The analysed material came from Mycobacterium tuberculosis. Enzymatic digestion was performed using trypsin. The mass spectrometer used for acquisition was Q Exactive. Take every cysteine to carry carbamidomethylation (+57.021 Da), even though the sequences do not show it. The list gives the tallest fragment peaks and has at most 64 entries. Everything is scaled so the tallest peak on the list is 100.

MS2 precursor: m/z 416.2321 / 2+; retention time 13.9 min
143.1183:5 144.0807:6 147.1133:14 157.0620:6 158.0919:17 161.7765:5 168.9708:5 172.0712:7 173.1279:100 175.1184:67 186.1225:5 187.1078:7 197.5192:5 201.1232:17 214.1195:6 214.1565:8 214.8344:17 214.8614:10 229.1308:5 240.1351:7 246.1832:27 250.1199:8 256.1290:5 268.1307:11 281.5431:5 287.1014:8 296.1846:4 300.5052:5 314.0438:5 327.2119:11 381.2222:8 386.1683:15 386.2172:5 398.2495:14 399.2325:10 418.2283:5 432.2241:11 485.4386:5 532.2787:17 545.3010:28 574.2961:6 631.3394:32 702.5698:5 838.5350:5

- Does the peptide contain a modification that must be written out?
  No reportable modification.

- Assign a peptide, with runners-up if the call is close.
  TVVNGDVK, probability 0.99

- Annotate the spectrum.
  147.1133 -> y1; 246.1832 -> y2; 418.2283 -> y4; 532.2787 -> y5; 631.3394 -> y6; 201.1232 -> b2; 173.1279 -> a2; 287.1014 -> internal-NGD; 386.1683 -> internal-VNGD

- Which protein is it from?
  Protein Rv2993c (Rv2993c, I6Y276), residues 190 to 197.

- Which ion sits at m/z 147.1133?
  Peak at m/z 147.1133, assigned y1: the last residue (K), charge 1+.

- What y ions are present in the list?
  y1, y2, y4, y5 and y6.

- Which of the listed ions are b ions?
  b2.